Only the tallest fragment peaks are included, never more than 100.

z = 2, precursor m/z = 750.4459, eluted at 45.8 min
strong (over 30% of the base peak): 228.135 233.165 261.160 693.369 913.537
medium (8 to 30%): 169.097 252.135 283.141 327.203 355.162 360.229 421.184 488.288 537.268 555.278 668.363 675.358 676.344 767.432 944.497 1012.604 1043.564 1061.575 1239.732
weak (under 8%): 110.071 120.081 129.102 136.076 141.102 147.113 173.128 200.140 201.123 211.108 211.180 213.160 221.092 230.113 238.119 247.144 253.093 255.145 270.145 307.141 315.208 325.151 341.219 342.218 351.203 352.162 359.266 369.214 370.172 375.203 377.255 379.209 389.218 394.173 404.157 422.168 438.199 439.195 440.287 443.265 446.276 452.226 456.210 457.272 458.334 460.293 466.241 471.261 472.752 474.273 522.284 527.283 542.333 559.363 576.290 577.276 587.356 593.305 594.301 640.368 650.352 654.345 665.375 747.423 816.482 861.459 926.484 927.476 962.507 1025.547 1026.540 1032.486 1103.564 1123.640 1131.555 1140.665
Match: FIVQVPGAETVIVK
Estimated confidence: very strong, 99%
Formula: C71H118N16O19
Precursor error: +0.9 ppm
Bond coverage: 8 of 13
Precursor neutral mass: 1498.877 Da
Residues whose order the peaks leave open: F1-I2, G7-T10, I12-V13
Fragment matches: F immonium at 120.081; y1-H2O+ at 129.102; y1+ at 147.113; a2+ at 233.165; b2+ at 261.160; internal VQV at 327.203; internal IVQ at 341.219; b3-H2O+ at 342.218; internal PGAE at 355.162; y3+ at 359.266; b3+ at 360.229; internal IVQV at 440.287; internal PGAET at 456.210; y9++ at 457.272; y4+ at 458.334; a4+ at 460.293; b4-NH3+ at 471.261; b4+ at 488.288; internal PGAETV at 555.278; a5+ at 559.363; b5+ at 587.356; y8+ at 816.482; y9+ at 913.537; y10+ at 1012.604; y11-NH3+ at 1123.640; y11+ at 1140.665; y12+ at 1239.732

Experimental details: The sample is from Prevotella intermedia ATCC 25611 = DSM 20706. Sample details: strain: ATCC 25611. Digestion of the proteins employed trypsin. Source instrument: Orbitrap Fusion Lumos.